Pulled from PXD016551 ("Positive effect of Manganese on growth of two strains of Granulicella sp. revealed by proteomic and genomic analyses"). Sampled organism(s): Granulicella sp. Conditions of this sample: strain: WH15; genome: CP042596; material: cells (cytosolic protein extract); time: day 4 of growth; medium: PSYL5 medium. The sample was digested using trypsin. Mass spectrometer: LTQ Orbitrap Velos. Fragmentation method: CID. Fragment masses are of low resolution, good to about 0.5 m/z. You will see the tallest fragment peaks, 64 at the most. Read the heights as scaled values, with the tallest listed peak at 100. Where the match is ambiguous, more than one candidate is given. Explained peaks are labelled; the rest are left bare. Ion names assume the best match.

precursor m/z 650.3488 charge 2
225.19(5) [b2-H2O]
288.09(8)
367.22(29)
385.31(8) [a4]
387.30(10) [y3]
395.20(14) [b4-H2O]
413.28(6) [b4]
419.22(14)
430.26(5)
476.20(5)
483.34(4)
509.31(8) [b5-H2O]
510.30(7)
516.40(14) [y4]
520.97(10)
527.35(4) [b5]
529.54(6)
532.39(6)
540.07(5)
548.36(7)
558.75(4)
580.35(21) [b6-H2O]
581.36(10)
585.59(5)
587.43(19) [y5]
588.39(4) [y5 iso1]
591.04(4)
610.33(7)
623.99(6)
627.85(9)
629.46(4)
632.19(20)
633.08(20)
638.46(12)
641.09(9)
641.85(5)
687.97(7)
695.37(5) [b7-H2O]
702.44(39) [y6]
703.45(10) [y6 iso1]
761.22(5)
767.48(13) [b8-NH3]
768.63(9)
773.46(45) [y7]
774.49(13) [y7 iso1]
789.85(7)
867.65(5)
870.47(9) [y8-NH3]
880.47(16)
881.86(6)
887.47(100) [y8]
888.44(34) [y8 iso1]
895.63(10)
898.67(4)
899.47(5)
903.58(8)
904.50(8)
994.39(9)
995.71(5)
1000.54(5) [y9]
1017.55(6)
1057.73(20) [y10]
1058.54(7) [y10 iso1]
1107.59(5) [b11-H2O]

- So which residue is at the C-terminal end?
  R = arginine.

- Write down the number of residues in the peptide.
  The peptide has 12 residues.

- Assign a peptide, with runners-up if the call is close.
  ELGINADAEVIR
Confidence: near certain
Other candidates: none found